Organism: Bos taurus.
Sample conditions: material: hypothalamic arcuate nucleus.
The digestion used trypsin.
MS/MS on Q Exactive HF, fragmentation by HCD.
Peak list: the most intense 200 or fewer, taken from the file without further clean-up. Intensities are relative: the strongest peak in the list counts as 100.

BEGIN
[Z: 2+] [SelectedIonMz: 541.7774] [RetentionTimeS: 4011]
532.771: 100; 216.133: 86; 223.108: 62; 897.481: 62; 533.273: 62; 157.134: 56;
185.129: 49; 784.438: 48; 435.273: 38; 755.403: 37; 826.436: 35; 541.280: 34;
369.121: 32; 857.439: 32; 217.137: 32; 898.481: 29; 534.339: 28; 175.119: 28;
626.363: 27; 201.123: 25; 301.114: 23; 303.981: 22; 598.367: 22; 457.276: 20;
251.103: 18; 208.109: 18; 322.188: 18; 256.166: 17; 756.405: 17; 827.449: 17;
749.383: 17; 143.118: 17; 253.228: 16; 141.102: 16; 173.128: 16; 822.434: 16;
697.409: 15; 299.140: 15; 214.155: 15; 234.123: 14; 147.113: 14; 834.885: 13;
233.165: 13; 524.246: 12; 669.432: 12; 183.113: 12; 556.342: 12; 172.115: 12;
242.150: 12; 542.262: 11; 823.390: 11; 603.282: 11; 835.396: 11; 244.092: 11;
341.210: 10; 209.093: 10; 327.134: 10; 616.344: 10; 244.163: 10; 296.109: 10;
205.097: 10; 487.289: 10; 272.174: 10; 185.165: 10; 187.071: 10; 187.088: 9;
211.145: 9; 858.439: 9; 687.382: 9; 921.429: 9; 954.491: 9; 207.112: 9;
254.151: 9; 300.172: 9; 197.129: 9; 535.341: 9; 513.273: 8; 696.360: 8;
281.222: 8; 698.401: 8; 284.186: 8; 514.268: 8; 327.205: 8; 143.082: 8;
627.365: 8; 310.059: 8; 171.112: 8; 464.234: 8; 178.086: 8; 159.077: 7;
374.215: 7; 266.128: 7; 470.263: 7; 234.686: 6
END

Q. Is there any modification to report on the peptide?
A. Affirmative: carbamidomethylation on C3.

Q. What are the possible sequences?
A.
1. QPC[+57.0215]YVLFR: 99%

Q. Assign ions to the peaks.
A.
y1	175.119
b2-18	208.109
b2-17	209.093
y2	322.188
b3-17	369.121
y3	435.273
p-18(2+)	532.771
p-18(2+) 13C	533.273
y4	534.339
y4 13C	535.341
y5	697.409
y6	857.439
y6 13C	858.439
y7	954.491

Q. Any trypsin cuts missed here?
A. None.

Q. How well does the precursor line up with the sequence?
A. The deviation from the calculated m/z of 541.7762 is +2.2 ppm.